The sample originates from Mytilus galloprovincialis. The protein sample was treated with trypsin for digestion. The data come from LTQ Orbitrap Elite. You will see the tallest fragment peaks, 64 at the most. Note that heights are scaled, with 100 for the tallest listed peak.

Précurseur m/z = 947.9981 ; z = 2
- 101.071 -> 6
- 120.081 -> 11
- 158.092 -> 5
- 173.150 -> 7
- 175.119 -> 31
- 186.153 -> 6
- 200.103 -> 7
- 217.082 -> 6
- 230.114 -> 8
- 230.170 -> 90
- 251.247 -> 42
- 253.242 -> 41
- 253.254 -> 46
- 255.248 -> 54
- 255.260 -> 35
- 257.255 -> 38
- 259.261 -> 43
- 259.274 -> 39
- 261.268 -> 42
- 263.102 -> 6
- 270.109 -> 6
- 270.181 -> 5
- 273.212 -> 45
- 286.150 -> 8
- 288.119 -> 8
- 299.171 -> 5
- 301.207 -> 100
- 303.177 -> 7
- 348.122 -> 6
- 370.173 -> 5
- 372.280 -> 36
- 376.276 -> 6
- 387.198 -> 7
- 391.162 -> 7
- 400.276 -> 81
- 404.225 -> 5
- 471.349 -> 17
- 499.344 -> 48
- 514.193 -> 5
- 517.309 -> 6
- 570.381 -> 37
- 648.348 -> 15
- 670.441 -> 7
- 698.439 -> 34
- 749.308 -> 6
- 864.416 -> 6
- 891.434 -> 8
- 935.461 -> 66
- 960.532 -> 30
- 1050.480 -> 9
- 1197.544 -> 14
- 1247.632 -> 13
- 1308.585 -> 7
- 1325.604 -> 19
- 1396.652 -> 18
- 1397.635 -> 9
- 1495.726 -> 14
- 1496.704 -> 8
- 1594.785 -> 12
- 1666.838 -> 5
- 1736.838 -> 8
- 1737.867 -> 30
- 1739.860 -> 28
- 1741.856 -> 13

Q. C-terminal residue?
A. R, arginine.

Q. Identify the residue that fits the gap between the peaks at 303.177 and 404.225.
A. The observed gap, 101.048, agrees with the residue mass of threonine (T), 101.048.

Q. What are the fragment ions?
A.
  175.119 y(1)
  303.177 y(2)
  404.225 y(3)
  517.309 y(4)
  648.348 y(5)
  864.416 y(7)
  935.461 y(8)
  1050.480 y(9)
  1325.604 y(11)
  1396.652 y(12)
  1495.726 y(13)
  1594.785 y(14)
  301.207 b(1)
  400.276 b(2)
  499.344 b(3)
  570.381 b(4)
  698.439 b(5)
  960.532 b(7)
  158.092 y(1)-17
  286.150 y(2)-17
  387.198 y(3)-17
  1308.585 y(11)-17
  273.212 a(1)
  372.280 a(2)
  471.349 a(3)
  670.441 a(5)
  200.103 AQ internal
  217.082 SE internal
  230.114 TQ internal
  263.102 FD internal
  270.109 ASE-18 internal
  270.181 VVA internal
  288.119 ASE internal
  299.171 VAQ internal
  348.122 SEM internal
  391.162 QFD internal
  101.071 imm Q
  120.081 imm F
  230.170 intact tag

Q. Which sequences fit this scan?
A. [+229.1629]-AVVAQFDASEMITQR (confidence 0.99)

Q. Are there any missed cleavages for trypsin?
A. Count: 0.

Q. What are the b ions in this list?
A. b1, b2, b3, b4, b5 and b7.